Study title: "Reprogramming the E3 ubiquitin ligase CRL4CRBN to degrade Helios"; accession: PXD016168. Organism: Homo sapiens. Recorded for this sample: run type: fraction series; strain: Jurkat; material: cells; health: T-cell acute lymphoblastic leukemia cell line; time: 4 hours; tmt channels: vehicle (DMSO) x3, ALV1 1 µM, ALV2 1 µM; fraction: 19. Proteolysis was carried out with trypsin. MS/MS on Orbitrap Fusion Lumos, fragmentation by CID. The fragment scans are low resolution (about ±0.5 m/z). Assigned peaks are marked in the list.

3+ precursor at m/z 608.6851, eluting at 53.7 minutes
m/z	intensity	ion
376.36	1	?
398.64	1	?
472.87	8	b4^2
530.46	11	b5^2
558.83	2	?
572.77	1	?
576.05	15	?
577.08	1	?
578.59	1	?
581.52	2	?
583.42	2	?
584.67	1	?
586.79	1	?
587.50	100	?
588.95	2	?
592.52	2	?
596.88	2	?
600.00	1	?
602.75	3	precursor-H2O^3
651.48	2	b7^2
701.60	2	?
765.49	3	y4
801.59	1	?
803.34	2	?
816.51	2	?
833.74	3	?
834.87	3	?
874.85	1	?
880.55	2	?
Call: (+229.16)-IK(+229.16)EDDIEM(+15.99)K(+229.16)
Match confidence: strong
Molecular formula: C71[13C]12H141N14[15N]3O25S | Mass error: +0.9 ppm | Explained intensity: 15% | Backbone bonds with an ion: 3 of 8 | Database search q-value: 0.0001 | Species: Homo sapiens